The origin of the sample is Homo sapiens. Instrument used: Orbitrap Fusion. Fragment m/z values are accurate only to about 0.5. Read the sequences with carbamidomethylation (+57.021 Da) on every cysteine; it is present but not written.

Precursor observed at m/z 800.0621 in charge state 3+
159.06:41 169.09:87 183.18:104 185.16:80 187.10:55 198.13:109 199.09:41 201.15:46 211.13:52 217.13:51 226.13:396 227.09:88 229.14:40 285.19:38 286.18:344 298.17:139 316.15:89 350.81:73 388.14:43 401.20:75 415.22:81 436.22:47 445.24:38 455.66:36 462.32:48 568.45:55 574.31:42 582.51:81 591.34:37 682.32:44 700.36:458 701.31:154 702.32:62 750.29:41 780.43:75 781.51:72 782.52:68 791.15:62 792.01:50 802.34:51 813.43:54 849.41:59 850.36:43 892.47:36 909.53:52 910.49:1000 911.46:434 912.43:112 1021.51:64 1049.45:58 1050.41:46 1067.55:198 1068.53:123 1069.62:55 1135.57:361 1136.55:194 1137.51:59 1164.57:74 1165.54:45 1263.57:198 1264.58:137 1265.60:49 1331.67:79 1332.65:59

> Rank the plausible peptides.
VSEVEEEK[Label:13C(6)15N(2)]EPVPQPLPSDDTR[Label:13C(6)15N(4)]
Confidence in the match: almost certain, 99%

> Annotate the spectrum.
169.09: b2-H2O+
185.16: y1+
187.10: b2+
201.15: y3++
286.18: y2+
298.17: b3-H2O+
316.15: b3+
350.81: y6++
401.20: y3+
415.22: b4+
568.45: y10++
582.51: b10++
682.32: y6-H2O+
700.36: y6+
701.31: y6+ M+1
802.34: b7+
813.43: y7+
892.47: y8-H2O+
910.49: y8+
911.46: y8+ M+1
1021.51: y9-NH3+
1049.45: b9-H2O+
1067.55: b9+
1068.53: b9+ M+1
1135.57: y10+
1136.55: y10+ M+1
1164.57: b10+
1165.54: b10+ M+1
1263.57: b11+
1264.58: b11+ M+1
1331.67: y12+
1332.65: y12+ M+1

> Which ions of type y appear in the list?
y1, y2, y3, y6, y7, y8, y10 and y12.

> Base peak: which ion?
At m/z 910.49 the ion is y8+, which denotes the last 8 residues (PLPSDDTR), charge 1+.